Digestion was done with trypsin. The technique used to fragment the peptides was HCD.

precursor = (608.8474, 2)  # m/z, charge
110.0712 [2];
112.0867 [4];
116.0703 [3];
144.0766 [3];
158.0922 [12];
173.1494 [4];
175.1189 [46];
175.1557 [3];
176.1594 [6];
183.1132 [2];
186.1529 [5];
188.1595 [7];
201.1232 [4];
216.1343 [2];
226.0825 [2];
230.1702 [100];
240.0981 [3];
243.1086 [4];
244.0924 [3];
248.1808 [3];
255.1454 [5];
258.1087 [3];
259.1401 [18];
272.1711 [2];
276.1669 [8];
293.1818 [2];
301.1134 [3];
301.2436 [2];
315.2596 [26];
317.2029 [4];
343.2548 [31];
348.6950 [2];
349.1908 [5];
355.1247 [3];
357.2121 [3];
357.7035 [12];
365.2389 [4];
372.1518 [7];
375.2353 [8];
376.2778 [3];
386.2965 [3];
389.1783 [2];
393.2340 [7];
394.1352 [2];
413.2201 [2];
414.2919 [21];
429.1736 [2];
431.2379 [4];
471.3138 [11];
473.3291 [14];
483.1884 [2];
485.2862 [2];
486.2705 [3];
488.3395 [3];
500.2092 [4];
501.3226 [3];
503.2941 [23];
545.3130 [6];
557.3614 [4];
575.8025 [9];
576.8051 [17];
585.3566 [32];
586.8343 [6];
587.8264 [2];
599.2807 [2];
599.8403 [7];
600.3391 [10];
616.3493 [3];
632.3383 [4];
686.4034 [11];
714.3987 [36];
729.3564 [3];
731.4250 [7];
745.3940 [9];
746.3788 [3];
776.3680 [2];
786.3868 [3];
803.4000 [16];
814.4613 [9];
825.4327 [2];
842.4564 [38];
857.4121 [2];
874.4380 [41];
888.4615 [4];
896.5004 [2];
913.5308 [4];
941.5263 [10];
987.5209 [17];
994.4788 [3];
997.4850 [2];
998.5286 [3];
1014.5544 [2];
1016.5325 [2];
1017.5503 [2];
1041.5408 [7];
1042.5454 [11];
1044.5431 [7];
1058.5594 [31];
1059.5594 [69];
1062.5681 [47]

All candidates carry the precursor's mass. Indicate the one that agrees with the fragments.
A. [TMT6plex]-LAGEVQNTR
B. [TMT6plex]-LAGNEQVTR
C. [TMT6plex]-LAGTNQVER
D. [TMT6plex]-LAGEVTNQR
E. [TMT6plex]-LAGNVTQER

B
Matched b and y ions stand at 9 for A, 15 for B, 10 for C, 7 for D and 10 for E.

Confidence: almost certain, 99%
Ions assigned: [(230.1702, "intact tag"), (175.1189, "y1"), (874.4380, "y8"), (842.4564, "b6"), (714.3987, "b5"), (585.3566, "b4"), (343.2548, "b1"), (315.2596, "a1"), (503.2941, "y4"), (414.2919, "b2"), (259.1401, "y2-NH3"), (803.4000, "y7"), (158.0922, "y1-NH3"), (686.4034, "a5"), (471.3138, "b3"), (600.3391, "p-NH3^2+"), (941.5263, "b7"), (814.4613, "a6"), (276.1669, "y2"), (375.2353, "y3"), (372.1518, "internal-NEQ"), (599.8403, "p-H2O^2+"), (112.0867, "imm R-NH3"), (557.3614, "a4"), (201.1232, "internal-VT"), (632.3383, "y5"), (913.5308, "a7"), (243.1086, "internal-AGN"), (386.2965, "a2"), (486.2705, "y4-NH3"), (244.0924, "internal-NE"), (746.3788, "y6"), (240.0981, "internal-EQ-H2O"), (258.1087, "internal-EQ"), (301.1134, "internal-GNE"), (729.3564, "y6-NH3"), (857.4121, "y8-NH3"), (226.0825, "internal-NE-H2O"), (485.2862, "y4-H2O"), (825.4327, "b6-NH3"), (429.1736, "internal-GNEQ"), (183.1132, "internal-VT-H2O")]